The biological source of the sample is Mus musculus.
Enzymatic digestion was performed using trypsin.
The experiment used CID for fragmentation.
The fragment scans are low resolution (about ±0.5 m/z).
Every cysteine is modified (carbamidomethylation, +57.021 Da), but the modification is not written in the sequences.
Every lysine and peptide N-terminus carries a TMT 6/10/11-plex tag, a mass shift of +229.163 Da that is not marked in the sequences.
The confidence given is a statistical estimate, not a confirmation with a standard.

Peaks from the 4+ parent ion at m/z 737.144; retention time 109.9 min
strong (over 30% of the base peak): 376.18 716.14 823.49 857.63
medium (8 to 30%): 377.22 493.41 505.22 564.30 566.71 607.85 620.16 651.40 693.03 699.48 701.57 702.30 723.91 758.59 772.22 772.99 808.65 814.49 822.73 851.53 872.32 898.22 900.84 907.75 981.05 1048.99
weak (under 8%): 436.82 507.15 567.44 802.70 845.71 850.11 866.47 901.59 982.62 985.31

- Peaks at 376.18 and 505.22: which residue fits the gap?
  Spacing 129.04 -> glutamate (E), residue mass 129.04.

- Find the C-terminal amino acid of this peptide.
  K = lysine.

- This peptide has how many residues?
  22 residues long.

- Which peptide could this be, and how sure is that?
  1. VYVPALIFGQLLTSSNYDDDEK [0.99]

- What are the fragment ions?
  857.63 (b14-H2O++); 716.14 (b11++); 376.18 (y1); 823.49 (b13++); 758.59 (y11++); 505.22 (y2); 772.22 (b12++); 651.40 (y9++); 607.85 (y8++); 907.75 (y14++); 1048.99 (b17++); 981.05 (y15++); 620.16 (y3); 564.30 (y7++); 872.32 (b6); 377.22 (y1 M+1); 866.47 (b14++); 850.11 (y5); 436.82 (b6++); 985.31 (b7); 507.15 (y6++)

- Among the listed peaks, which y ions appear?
  y1, y2, y3, y5, y6, y7, y8, y9, y11, y14 and y15.

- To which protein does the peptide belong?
  DNA topoisomerase 2-beta (Top2b, Q64511), residues 144 to 165.

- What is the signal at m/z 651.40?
  m/z 651.40 represents y9++, namely the last 9 residues (SSNYDDDEK), charge 2+.

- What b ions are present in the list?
  b6, b7, b11, b12, b13, b14 and b17.